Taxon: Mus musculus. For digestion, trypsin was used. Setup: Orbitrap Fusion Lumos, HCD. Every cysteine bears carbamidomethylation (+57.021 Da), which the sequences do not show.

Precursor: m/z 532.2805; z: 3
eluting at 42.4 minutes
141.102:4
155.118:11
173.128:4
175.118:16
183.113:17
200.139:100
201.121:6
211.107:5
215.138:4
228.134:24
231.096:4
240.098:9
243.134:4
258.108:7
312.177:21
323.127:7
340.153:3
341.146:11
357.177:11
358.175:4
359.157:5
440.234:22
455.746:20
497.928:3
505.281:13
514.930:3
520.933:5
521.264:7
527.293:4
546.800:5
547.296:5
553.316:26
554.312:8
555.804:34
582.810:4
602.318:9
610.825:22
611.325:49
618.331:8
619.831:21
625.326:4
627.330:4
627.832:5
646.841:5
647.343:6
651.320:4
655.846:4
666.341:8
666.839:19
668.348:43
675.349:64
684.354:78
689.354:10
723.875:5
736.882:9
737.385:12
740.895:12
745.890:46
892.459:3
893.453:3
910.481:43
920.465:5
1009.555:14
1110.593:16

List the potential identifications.
NLEQTVK[+114.0429]DLQHR
Est. probability: 99%
Not ruled out: none

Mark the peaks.
175.118 [y1], 312.177 [y2], 440.234 [y3], 553.316 [y4], 668.348 [y5], 910.481 [y6], 455.746 [y6++], 1009.555 [y7], 505.281 [y7++], 1110.593 [y8], 555.804 [y8++], 619.831 [y9++], 684.354 [y10++], 740.895 [y11++], 228.134 [b2], 357.177 [b3], 651.320 [y5-NH3], 892.459 [y6-H2O], 893.453 [y6-NH3], 546.800 [y8-H2O++], 547.296 [y8-NH3++], 610.825 [y9-H2O++], 611.325 [y9-NH3++], 675.349 [y10-H2O++], 211.107 [b2-NH3], 340.153 [b3-NH3], 200.139 [a2], 173.128 [internal TV-CO], 183.113 [internal TV-H2O], 201.121 [internal TV], 215.138 [internal LE-CO], 240.098 [internal EQ-H2O], 243.134 [internal LE], 258.108 [internal EQ], 341.146 [internal EQT-H2O], 359.157 [internal EQT]

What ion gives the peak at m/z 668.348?
Peak m/z 668.348 -> y5: the last 5 residues (DLQHR), charge 1+.

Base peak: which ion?
What appears at m/z 200.139 is a2, namely the first 2 residues (NL), charge 1+, minus CO.

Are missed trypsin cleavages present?
No.

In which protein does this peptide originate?
Myosin-3 (Myh3, P13541), residues 1786 to 1797 (not unique: other genes encoding it, 2).